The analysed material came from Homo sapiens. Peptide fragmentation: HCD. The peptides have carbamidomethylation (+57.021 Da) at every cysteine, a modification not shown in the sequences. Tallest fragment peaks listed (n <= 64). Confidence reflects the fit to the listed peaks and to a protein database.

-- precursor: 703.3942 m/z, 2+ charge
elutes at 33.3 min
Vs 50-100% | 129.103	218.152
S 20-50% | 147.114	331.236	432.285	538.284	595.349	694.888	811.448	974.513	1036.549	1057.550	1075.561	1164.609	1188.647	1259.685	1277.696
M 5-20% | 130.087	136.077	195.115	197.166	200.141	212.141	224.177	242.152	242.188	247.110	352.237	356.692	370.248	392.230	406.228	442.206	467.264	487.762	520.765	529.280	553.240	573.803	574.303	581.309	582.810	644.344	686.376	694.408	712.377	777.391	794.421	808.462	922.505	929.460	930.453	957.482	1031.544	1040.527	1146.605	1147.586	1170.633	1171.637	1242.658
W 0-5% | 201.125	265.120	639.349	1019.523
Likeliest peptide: KLQNNNVYTIAK [99%]
Monoisotopic mass: 1404.7725 Da | Precursor mass error: +0.9 ppm | Bonds covered: 11 of 11 | Source protein: AP-2 complex subunit beta (AP2B1, P63010) | Location: 867-878 | Precursor neutral mass: 1404.774 Da
Fragment matches: [(129.103, "y1-18"), (218.152, "y2"), (147.114, "y1"), (811.448, "b7"), (1164.609, "y10"), (1075.561, "b9"), (694.888, "parent-17^2"), (1036.549, "y9"), (1057.550, "b9-18"), (595.349, "y5"), (1277.696, "y11"), (432.285, "y4"), (331.236, "y3"), (1188.647, "b10"), (974.513, "b8"), (538.284, "b9^2"), (1259.685, "b11"), (130.087, "y1-17"), (136.077, "imm Y"), (922.505, "y8"), (200.141, "y2-18"), (1147.586, "y10-17"), (529.280, "b9-18^2"), (370.248, "b3"), (242.188, "b2"), (712.377, "b6"), (574.303, "y10-18^2 isotope"), (573.803, "y10-18^2"), (808.462, "y7"), (352.237, "b3-18"), (247.110, "internal-YT-18"), (794.421, "b7-17"), (1171.637, "b10-18 isotope"), (957.482, "b8-17"), (406.228, "b7^2"), (1170.633, "b10-18"), (442.206, "internal-NNNV"), (242.152, "internal-LQ"), (224.177, "b2-18"), (356.692, "b6^2"), (582.810, "y10^2"), (1242.658, "b11-17"), (581.309, "b5-17"), (1146.605, "y10-18"), (467.264, "b4-17"), (487.762, "b8^2"), (1019.523, "y9-17"), (201.125, "y2-17"), (639.349, "y11^2"), (265.120, "internal-YT")]